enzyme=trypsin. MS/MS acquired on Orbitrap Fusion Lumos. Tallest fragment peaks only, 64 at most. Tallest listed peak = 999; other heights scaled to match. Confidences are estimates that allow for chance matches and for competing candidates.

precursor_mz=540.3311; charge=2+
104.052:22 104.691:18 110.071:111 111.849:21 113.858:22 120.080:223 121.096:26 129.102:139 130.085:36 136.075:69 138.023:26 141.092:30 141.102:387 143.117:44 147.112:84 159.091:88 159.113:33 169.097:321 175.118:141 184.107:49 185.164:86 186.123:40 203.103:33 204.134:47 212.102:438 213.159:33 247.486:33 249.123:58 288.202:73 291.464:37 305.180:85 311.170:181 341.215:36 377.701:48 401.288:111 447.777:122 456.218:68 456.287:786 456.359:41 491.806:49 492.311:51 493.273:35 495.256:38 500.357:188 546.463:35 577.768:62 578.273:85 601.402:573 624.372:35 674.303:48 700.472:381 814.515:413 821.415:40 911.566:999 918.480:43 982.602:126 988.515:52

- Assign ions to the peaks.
  141.102	a2
169.097	b2
175.118	y1
184.107	int. PN-CO
185.164	int. VL-CO
212.102	int. PN
213.159	int. VL
288.202	y2
311.170	int. PNV
401.288	y3
447.777	y8-NH3++
456.287	y8++
491.806	y9++
492.311	y9++ isotope
500.357	y4
601.402	y5
624.372	int. PNVTVL
700.472	y6
814.515	y7
911.566	y8
982.602	y9

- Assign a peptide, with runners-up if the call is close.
  1. PAPNVTVLLR (0.99)

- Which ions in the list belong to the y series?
  y1, y2, y3, y4, y5, y6, y7, y8 and y9.

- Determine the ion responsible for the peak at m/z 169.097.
  m/z 169.097 = b2; the first 2 residues (PA), charge 1+.

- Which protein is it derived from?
  Ribosome-binding protein 1 (RRBP1, Q9P2E9), residues 88 to 97.